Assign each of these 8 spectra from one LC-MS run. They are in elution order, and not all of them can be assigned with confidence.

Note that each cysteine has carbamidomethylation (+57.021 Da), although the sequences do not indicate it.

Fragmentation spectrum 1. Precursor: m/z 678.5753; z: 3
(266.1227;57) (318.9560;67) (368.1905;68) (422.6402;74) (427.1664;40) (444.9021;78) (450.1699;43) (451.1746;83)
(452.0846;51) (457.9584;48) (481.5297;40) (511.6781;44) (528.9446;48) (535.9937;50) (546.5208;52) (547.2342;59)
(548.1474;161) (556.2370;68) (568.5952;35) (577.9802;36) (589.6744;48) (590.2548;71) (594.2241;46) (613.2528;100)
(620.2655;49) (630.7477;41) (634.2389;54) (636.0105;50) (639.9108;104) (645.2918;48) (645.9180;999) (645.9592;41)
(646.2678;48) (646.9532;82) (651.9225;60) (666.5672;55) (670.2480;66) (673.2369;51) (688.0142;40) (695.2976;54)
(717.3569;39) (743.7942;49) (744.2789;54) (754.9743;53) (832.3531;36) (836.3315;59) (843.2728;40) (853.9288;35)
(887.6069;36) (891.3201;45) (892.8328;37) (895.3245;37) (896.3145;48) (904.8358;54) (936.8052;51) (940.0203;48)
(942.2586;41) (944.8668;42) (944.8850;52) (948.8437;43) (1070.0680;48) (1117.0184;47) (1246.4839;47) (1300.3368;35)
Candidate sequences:
  HQS[Phospho]DPS[Phospho]EDEDERSSQK | 75%
  HQS[Phospho]DPSEDEDERS[Phospho]SQK | 10%
  HQS[Phospho]DPSEDEDERSS[Phospho]QK | 5%
From protein: Serine/threonine-protein kinase Sgk3 (SGK3, Q96BR1) | Measured neutral mass: 2032.704 Da
Matched peaks for the leading candidate:
(266.1227;57)[b2] (318.9560;67)[none] (368.1905;68)[none] (422.6402;74)[none] (427.1664;40)[none] (444.9021;78)[none] (450.1699;43)[b4-H3PO4] (451.1746;83)[none]
(452.0846;51)[none] (457.9584;48)[none] (481.5297;40)[none] (511.6781;44)[none] (528.9446;48)[none] (535.9937;50)[none] (546.5208;52)[none] (547.2342;59)[y9++]
(548.1474;161)[b4] (556.2370;68)[none] (568.5952;35)[none] (577.9802;36)[none] (589.6744;48)[none] (590.2548;71)[none] (594.2241;46)[none] (613.2528;100)[none]
(620.2655;49)[none] (630.7477;41)[none] (634.2389;54)[none] (636.0105;50)[none] (639.9108;104)[none] (645.2918;48)[none] (645.9180;999)[precursor-H3PO4+++] (645.9592;41)[none]
(646.2678;48)[y11-H3PO4++] (646.9532;82)[none] (651.9225;60)[none] (666.5672;55)[none] (670.2480;66)[none] (673.2369;51)[none] (688.0142;40)[none] (695.2976;54)[none]
(717.3569;39)[y6-NH3] (743.7942;49)[y12++] (744.2789;54)[none] (754.9743;53)[none] (832.3531;36)[none] (836.3315;59)[none] (843.2728;40)[b7-H3PO4] (853.9288;35)[none]
(887.6069;36)[none] (891.3201;45)[none] (892.8328;37)[none] (895.3245;37)[b15-H3PO4++] (896.3145;48)[none] (904.8358;54)[none] (936.8052;51)[none] (940.0203;48)[none]
(942.2586;41)[none] (944.8668;42)[none] (944.8850;52)[none] (948.8437;43)[y15++] (1070.0680;48)[none] (1117.0184;47)[none] (1246.4839;47)[none] (1300.3368;35)[b10]

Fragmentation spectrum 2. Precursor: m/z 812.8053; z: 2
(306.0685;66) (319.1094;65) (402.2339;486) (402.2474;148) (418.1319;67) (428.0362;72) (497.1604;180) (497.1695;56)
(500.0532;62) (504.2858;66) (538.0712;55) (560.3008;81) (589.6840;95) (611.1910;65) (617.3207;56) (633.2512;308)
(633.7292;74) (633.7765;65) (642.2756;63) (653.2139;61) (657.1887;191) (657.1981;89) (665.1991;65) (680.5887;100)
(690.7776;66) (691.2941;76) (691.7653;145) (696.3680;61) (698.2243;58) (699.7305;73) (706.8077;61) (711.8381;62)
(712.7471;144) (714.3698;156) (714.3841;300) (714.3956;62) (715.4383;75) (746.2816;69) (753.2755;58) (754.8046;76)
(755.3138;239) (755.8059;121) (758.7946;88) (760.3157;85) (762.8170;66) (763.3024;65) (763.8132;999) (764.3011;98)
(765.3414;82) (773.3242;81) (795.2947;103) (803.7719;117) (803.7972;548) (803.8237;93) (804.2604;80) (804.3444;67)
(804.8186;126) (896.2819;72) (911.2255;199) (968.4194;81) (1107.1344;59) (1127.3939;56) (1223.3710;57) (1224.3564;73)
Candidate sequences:
  DEDHCSS[Phospho]PGGTPASK | 65%
  DEDHCS[Phospho]SPGGTPASK | 35%
Measured neutral mass: 1623.596 Da
Matched peaks for the leading candidate:
(306.0685;66)[none] (319.1094;65)[none] (402.2339;486)[y4] (402.2474;148)[none] (418.1319;67)[none] (428.0362;72)[none] (497.1604;180)[b4] (497.1695;56)[none]
(500.0532;62)[none] (504.2858;66)[none] (538.0712;55)[none] (560.3008;81)[y6] (589.6840;95)[none] (611.1910;65)[none] (617.3207;56)[y7] (633.2512;308)[y12++]
(633.7292;74)[none] (633.7765;65)[none] (642.2756;63)[none] (653.2139;61)[none] (657.1887;191)[b5] (657.1981;89)[none] (665.1991;65)[none] (680.5887;100)[none]
(690.7776;66)[y13++] (691.2941;76)[none] (691.7653;145)[none] (696.3680;61)[y8-H2O] (698.2243;58)[none] (699.7305;73)[none] (706.8077;61)[none] (711.8381;62)[none]
(712.7471;144)[none] (714.3698;156)[none] (714.3841;300)[y8] (714.3956;62)[none] (715.4383;75)[none] (746.2816;69)[y14-H2O++] (753.2755;58)[none] (754.8046;76)[none]
(755.3138;239)[none] (755.8059;121)[none] (758.7946;88)[none] (760.3157;85)[none] (762.8170;66)[none] (763.3024;65)[none] (763.8132;999)[precursor-H3PO4++] (764.3011;98)[none]
(765.3414;82)[none] (773.3242;81)[none] (795.2947;103)[none] (803.7719;117)[none] (803.7972;548)[precursor-H2O++] (803.8237;93)[none] (804.2604;80)[none] (804.3444;67)[none]
(804.8186;126)[none] (896.2819;72)[none] (911.2255;199)[b7] (968.4194;81)[y10] (1107.1344;59)[none] (1127.3939;56)[none] (1223.3710;57)[b11] (1224.3564;73)[none]

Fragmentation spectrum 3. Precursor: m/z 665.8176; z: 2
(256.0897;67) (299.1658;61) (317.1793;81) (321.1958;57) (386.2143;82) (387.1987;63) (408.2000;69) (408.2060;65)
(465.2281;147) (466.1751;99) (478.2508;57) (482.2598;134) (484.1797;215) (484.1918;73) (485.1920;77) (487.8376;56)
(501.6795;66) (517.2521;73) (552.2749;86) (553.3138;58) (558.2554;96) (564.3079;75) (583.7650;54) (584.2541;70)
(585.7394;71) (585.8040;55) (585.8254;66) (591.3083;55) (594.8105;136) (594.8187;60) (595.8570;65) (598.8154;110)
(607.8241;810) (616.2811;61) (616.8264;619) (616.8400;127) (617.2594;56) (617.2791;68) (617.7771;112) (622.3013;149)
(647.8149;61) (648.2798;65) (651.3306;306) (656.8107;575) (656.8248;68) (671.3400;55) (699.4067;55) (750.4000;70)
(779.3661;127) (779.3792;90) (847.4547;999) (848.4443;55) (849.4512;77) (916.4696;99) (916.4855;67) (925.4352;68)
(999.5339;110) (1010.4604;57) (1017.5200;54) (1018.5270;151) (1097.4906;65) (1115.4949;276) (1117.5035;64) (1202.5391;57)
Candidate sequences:
  SKTS[Phospho]PVVSGSSSK | 99%
Precursor error: +2.2 ppm | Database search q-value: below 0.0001 | From protein: Centrosomal protein of 170 kDa (CEP170, Q5SW79) | Measured neutral mass: 1329.621 Da
Matched peaks:
(256.0897;67)[none] (299.1658;61)[b3-H2O] (317.1793;81)[b3] (321.1958;57)[none] (386.2143;82)[none] (387.1987;63)[none] (408.2000;69)[none] (408.2060;65)[y4]
(465.2281;147)[y5] (466.1751;99)[b4-H2O] (478.2508;57)[none] (482.2598;134)[none] (484.1797;215)[b4] (484.1918;73)[none] (485.1920;77)[none] (487.8376;56)[none]
(501.6795;66)[none] (517.2521;73)[none] (552.2749;86)[none] (553.3138;58)[none] (558.2554;96)[y11++] (564.3079;75)[none] (583.7650;54)[b12-H2O++] (584.2541;70)[b12-NH3++]
(585.7394;71)[none] (585.8040;55)[none] (585.8254;66)[none] (591.3083;55)[none] (594.8105;136)[none] (594.8187;60)[none] (595.8570;65)[none] (598.8154;110)[none]
(607.8241;810)[none] (616.2811;61)[none] (616.8264;619)[precursor-H3PO4++] (616.8400;127)[none] (617.2594;56)[none] (617.2791;68)[none] (617.7771;112)[none] (622.3013;149)[y12++]
(647.8149;61)[none] (648.2798;65)[none] (651.3306;306)[y7] (656.8107;575)[precursor-H2O++] (656.8248;68)[none] (671.3400;55)[none] (699.4067;55)[none] (750.4000;70)[y8]
(779.3661;127)[b7] (779.3792;90)[none] (847.4547;999)[y9] (848.4443;55)[none] (849.4512;77)[none] (916.4696;99)[y10-H3PO4] (916.4855;67)[none] (925.4352;68)[none]
(999.5339;110)[none] (1010.4604;57)[b10] (1017.5200;54)[y11-H3PO4] (1018.5270;151)[none] (1097.4906;65)[b11] (1115.4949;276)[y11] (1117.5035;64)[none] (1202.5391;57)[none]

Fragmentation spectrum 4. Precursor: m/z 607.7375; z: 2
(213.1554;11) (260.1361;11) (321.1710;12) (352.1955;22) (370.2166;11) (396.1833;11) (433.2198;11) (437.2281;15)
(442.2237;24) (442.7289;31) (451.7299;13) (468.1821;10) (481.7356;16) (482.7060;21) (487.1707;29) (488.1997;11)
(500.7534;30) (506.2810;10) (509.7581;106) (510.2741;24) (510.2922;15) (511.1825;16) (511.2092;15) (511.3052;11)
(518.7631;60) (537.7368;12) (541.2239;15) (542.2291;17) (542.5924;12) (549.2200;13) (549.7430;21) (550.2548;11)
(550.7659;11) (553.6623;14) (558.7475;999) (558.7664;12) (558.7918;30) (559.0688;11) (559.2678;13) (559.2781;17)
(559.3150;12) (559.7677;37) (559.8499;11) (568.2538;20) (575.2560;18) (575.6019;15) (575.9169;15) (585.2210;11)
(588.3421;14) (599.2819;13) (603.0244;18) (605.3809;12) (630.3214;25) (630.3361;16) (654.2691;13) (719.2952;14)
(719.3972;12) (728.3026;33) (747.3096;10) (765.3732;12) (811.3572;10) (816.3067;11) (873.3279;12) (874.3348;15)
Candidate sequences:
  Y[Phospho]RSPYS[Phospho]GPK | 60%
  YRS[Phospho]PYS[Phospho]GPK | 35%
From protein: RNA-binding protein 39 (RBM39, Q14498) | Measured neutral mass: 1213.460 Da
Matched peaks for the leading candidate:
(213.1554;11)[none] (260.1361;11)[none] (321.1710;12)[none] (352.1955;22)[none] (370.2166;11)[none] (396.1833;11)[none] (433.2198;11)[none] (437.2281;15)[y8-H3PO4++]
(442.2237;24)[none] (442.7289;31)[none] (451.7299;13)[none] (468.1821;10)[y4] (481.7356;16)[none] (482.7060;21)[none] (487.1707;29)[b3] (488.1997;11)[none]
(500.7534;30)[none] (506.2810;10)[none] (509.7581;106)[none] (510.2741;24)[none] (510.2922;15)[none] (511.1825;16)[none] (511.2092;15)[none] (511.3052;11)[none]
(518.7631;60)[none] (537.7368;12)[none] (541.2239;15)[none] (542.2291;17)[none] (542.5924;12)[none] (549.2200;13)[none] (549.7430;21)[none] (550.2548;11)[none]
(550.7659;11)[none] (553.6623;14)[none] (558.7475;999)[precursor-H3PO4++] (558.7664;12)[none] (558.7918;30)[none] (559.0688;11)[none] (559.2678;13)[none] (559.2781;17)[none]
(559.3150;12)[none] (559.7677;37)[none] (559.8499;11)[none] (568.2538;20)[none] (575.2560;18)[none] (575.6019;15)[none] (575.9169;15)[none] (585.2210;11)[none]
(588.3421;14)[none] (599.2819;13)[none] (603.0244;18)[none] (605.3809;12)[none] (630.3214;25)[y6-H3PO4] (630.3361;16)[none] (654.2691;13)[none] (719.2952;14)[none]
(719.3972;12)[none] (728.3026;33)[y6] (747.3096;10)[none] (765.3732;12)[none] (811.3572;10)[none] (816.3067;11)[b6-H3PO4] (873.3279;12)[b7-H3PO4] (874.3348;15)[none]

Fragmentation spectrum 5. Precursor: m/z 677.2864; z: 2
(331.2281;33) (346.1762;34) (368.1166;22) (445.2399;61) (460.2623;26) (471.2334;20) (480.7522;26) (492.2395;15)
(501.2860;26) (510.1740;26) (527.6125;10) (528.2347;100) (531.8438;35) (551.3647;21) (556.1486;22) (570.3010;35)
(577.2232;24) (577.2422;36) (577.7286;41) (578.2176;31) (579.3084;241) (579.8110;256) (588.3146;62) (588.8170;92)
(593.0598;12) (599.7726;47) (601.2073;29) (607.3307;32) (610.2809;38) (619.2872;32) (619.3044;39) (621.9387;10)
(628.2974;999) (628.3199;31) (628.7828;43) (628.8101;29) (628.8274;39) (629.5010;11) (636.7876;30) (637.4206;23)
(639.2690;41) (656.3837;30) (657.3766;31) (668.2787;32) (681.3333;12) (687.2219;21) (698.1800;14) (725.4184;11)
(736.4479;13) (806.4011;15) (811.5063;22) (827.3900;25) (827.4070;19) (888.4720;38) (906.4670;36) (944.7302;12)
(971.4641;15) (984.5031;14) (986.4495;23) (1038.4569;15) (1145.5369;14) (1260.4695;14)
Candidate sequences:
  SLS[Phospho]YS[Phospho]PVERR | 65%
  SLS[Phospho]Y[Phospho]SPVERR | 20%
  SLSY[Phospho]S[Phospho]PVERR | 5%
From protein: Serine/arginine repetitive matrix protein 2 (SRRM2, Q9UQ35) | Measured neutral mass: 1352.558 Da
Matched peaks for the leading candidate:
(331.2281;33)[none] (346.1762;34)[none] (368.1166;22)[b3] (445.2399;61)[none] (460.2623;26)[y3] (471.2334;20)[none] (480.7522;26)[none] (492.2395;15)[none]
(501.2860;26)[none] (510.1740;26)[none] (527.6125;10)[none] (528.2347;100)[y8-H3PO4++] (531.8438;35)[none] (551.3647;21)[none] (556.1486;22)[none] (570.3010;35)[none]
(577.2232;24)[y8++] (577.2422;36)[none] (577.7286;41)[none] (578.2176;31)[none] (579.3084;241)[none] (579.8110;256)[none] (588.3146;62)[none] (588.8170;92)[none]
(593.0598;12)[none] (599.7726;47)[none] (601.2073;29)[none] (607.3307;32)[none] (610.2809;38)[none] (619.2872;32)[none] (619.3044;39)[none] (621.9387;10)[none]
(628.2974;999)[precursor-H3PO4++] (628.3199;31)[none] (628.7828;43)[none] (628.8101;29)[none] (628.8274;39)[none] (629.5010;11)[none] (636.7876;30)[none] (637.4206;23)[none]
(639.2690;41)[none] (656.3837;30)[y5] (657.3766;31)[none] (668.2787;32)[precursor-H2O++] (681.3333;12)[none] (687.2219;21)[none] (698.1800;14)[b5] (725.4184;11)[none]
(736.4479;13)[none] (806.4011;15)[none] (811.5063;22)[none] (827.3900;25)[none] (827.4070;19)[none] (888.4720;38)[y7-H3PO4] (906.4670;36)[none] (944.7302;12)[none]
(971.4641;15)[none] (984.5031;14)[none] (986.4495;23)[y7] (1038.4569;15)[none] (1145.5369;14)[none] (1260.4695;14)[none]

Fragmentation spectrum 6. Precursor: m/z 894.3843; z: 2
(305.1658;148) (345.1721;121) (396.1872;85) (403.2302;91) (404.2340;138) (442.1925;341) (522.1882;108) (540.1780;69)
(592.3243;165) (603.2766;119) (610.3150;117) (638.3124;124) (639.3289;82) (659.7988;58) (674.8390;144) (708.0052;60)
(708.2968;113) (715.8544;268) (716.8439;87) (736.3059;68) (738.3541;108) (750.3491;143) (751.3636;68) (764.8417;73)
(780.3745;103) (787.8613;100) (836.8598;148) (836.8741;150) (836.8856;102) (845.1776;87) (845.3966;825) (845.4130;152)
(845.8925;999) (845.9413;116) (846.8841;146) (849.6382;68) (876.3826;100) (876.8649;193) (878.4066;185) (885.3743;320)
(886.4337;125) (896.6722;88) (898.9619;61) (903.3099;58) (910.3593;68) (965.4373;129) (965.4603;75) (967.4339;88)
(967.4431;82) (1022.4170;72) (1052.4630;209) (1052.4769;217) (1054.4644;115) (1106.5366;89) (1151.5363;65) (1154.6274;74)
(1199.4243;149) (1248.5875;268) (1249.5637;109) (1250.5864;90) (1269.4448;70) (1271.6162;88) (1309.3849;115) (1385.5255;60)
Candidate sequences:
  DGSIS[Phospho]PVSSECSVVER | 99%
Precursor error: +5.4 ppm | From protein: Zinc finger and BTB domain-containing protein 44 (ZBTB44, Q8NCP5) | Measured neutral mass: 1786.754 Da
Matched peaks:
(305.1658;148)[none] (345.1721;121)[none] (396.1872;85)[none] (403.2302;91)[y3] (404.2340;138)[none] (442.1925;341)[b5-H3PO4] (522.1882;108)[none] (540.1780;69)[b5]
(592.3243;165)[none] (603.2766;119)[none] (610.3150;117)[none] (638.3124;124)[b7-H3PO4] (639.3289;82)[none] (659.7988;58)[none] (674.8390;144)[none] (708.0052;60)[none]
(708.2968;113)[y12++] (715.8544;268)[y13-H3PO4++] (716.8439;87)[none] (736.3059;68)[b7] (738.3541;108)[none] (750.3491;143)[none] (751.3636;68)[none] (764.8417;73)[y13++]
(780.3745;103)[none] (787.8613;100)[none] (836.8598;148)[y15++] (836.8741;150)[none] (836.8856;102)[none] (845.1776;87)[none] (845.3966;825)[precursor-H3PO4++] (845.4130;152)[none]
(845.8925;999)[precursor-H3PO4++ M+1] (845.9413;116)[none] (846.8841;146)[none] (849.6382;68)[none] (876.3826;100)[none] (876.8649;193)[none] (878.4066;185)[y7] (885.3743;320)[precursor-H2O++]
(886.4337;125)[none] (896.6722;88)[none] (898.9619;61)[none] (903.3099;58)[none] (910.3593;68)[b9] (965.4373;129)[y8] (965.4603;75)[none] (967.4339;88)[none]
(967.4431;82)[none] (1022.4170;72)[none] (1052.4630;209)[y9] (1052.4769;217)[none] (1054.4644;115)[none] (1106.5366;89)[none] (1151.5363;65)[y10] (1154.6274;74)[none]
(1199.4243;149)[b11] (1248.5875;268)[y11] (1249.5637;109)[none] (1250.5864;90)[none] (1269.4448;70)[none] (1271.6162;88)[none] (1309.3849;115)[none] (1385.5255;60)[b13]

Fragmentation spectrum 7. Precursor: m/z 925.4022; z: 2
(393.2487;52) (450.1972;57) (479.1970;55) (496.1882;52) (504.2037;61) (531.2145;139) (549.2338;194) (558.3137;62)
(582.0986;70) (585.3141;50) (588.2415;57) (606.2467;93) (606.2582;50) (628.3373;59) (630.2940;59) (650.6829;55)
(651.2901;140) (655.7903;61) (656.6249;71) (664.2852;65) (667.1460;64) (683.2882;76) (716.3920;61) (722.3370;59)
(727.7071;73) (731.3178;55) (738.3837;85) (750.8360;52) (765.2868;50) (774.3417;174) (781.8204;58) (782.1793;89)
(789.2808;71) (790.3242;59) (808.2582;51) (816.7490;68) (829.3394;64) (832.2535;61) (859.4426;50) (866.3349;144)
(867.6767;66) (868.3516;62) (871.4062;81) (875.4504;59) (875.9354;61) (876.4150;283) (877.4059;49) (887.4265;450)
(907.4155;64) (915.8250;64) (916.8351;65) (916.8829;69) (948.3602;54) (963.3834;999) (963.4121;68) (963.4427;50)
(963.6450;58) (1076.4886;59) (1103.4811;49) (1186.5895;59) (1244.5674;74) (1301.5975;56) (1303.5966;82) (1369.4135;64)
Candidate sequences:
  FSDQAGPAIPTSNSY[Phospho]SK | 80%
Measured neutral mass: 1848.790 Da
Matched peaks:
(393.2487;52)[none] (450.1972;57)[none] (479.1970;55)[none] (496.1882;52)[none] (504.2037;61)[none] (531.2145;139)[b5-H2O] (549.2338;194)[b5] (558.3137;62)[none]
(582.0986;70)[none] (585.3141;50)[none] (588.2415;57)[b6-H2O] (606.2467;93)[b6] (606.2582;50)[none] (628.3373;59)[none] (630.2940;59)[none] (650.6829;55)[none]
(651.2901;140)[y12++] (655.7903;61)[none] (656.6249;71)[none] (664.2852;65)[none] (667.1460;64)[none] (683.2882;76)[none] (716.3920;61)[none] (722.3370;59)[none]
(727.7071;73)[none] (731.3178;55)[none] (738.3837;85)[none] (750.8360;52)[y14++] (765.2868;50)[y6] (774.3417;174)[b8] (781.8204;58)[none] (782.1793;89)[none]
(789.2808;71)[none] (790.3242;59)[none] (808.2582;51)[none] (816.7490;68)[none] (829.3394;64)[none] (832.2535;61)[none] (859.4426;50)[none] (866.3349;144)[y7]
(867.6767;66)[none] (868.3516;62)[none] (871.4062;81)[none] (875.4504;59)[none] (875.9354;61)[none] (876.4150;283)[precursor-H3PO4++] (877.4059;49)[none] (887.4265;450)[b9]
(907.4155;64)[none] (915.8250;64)[none] (916.8351;65)[none] (916.8829;69)[precursor-NH3++] (948.3602;54)[none] (963.3834;999)[y8] (963.4121;68)[none] (963.4427;50)[none]
(963.6450;58)[none] (1076.4886;59)[none] (1103.4811;49)[none] (1186.5895;59)[none] (1244.5674;74)[y11] (1301.5975;56)[y12] (1303.5966;82)[none] (1369.4135;64)[none]

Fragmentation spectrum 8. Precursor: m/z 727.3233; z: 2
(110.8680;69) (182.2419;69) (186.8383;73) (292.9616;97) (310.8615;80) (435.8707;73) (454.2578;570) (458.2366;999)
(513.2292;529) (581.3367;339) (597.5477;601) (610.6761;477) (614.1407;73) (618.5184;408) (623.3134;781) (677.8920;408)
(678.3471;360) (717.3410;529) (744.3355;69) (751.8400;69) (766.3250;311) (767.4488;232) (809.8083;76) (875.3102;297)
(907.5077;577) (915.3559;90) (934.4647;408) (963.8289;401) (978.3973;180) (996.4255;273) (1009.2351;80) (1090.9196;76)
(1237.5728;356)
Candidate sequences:
  SEMTAS[Phospho]PLVGPER | 85%
Precursor error: +0.0 ppm | From protein: Serine/threonine-protein kinase MARK1 (MARK1, Q9P0L2) | Measured neutral mass: 1452.632 Da
Matched peaks:
(110.8680;69)[none] (182.2419;69)[none] (186.8383;73)[none] (292.9616;97)[none] (310.8615;80)[none] (435.8707;73)[none] (454.2578;570)[y9-H3PO4++] (458.2366;999)[y4]
(513.2292;529)[none] (581.3367;339)[none] (597.5477;601)[none] (610.6761;477)[none] (614.1407;73)[none] (618.5184;408)[none] (623.3134;781)[none] (677.8920;408)[none]
(678.3471;360)[precursor-H3PO4++] (717.3410;529)[none] (744.3355;69)[none] (751.8400;69)[none] (766.3250;311)[none] (767.4488;232)[y7] (809.8083;76)[none] (875.3102;297)[none]
(907.5077;577)[y9-H3PO4] (915.3559;90)[none] (934.4647;408)[none] (963.8289;401)[none] (978.3973;180)[b9-H2O] (996.4255;273)[b9] (1009.2351;80)[none] (1090.9196;76)[none]
(1237.5728;356)[y11]

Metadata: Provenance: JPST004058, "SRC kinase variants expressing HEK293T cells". Source organism: Homo sapiens. The sample: strain: HEK293T; material: cell lysate; extract: TiO2 phosphopeptide enrichment. Proteolytic enzyme: trypsin.